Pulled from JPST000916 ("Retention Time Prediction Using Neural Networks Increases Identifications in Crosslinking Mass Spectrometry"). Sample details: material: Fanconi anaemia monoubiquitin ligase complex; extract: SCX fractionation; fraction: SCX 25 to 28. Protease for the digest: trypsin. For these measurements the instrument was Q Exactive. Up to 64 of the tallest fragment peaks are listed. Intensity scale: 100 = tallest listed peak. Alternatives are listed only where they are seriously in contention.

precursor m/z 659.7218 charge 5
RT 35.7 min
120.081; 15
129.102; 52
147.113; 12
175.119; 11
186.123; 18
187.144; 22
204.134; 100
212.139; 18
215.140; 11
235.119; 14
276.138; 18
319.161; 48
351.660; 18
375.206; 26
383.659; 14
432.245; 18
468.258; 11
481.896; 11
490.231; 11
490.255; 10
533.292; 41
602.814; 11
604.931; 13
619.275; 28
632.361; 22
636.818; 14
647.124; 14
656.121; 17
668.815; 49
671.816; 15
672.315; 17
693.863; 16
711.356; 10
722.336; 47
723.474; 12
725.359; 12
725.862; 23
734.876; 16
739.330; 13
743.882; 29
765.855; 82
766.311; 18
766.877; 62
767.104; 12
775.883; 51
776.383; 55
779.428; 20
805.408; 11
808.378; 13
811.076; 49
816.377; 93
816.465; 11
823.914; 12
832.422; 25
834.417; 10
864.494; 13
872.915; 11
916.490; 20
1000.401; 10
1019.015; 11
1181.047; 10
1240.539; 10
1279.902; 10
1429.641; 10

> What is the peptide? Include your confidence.
M(ox)KVDEM(ox)VTVRDITLTSTC(cam)EHHFVTIDGK (almost certain, 99%)

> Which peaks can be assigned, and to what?
204.134: y2 | 816.377: y14^2 | 765.855: y13^2 | 766.877: b13-18^2 | 776.383: b13^2 M+1 | 129.102: y1-18 | 775.883: b13^2 | 668.815: b11^2 | 319.161: y3 | 722.336: y12^2 | 533.292: y5 | 619.275: b5 | 375.206: b3 | 832.422: b14^2 | 187.144: int. IT-28 | 632.361: y6 | 916.490: y8 | 779.428: y7 | 276.138: b2 | 766.311: b6 | 186.123: y2-18 | 432.245: y4 | 212.139: b2-64 | 672.315: y11^2 M+1 | 656.121: prec-18^5 | 120.081: immonium F | 671.816: y11^2 | 383.659: b6^2 | 823.914: b14-17^2 | 725.359: b12^2 | 147.113: y1 | 490.231: b4 | 872.915: y15^2 | 215.140: int. IT | 481.896: y12^3 | 1181.047: b20-18^2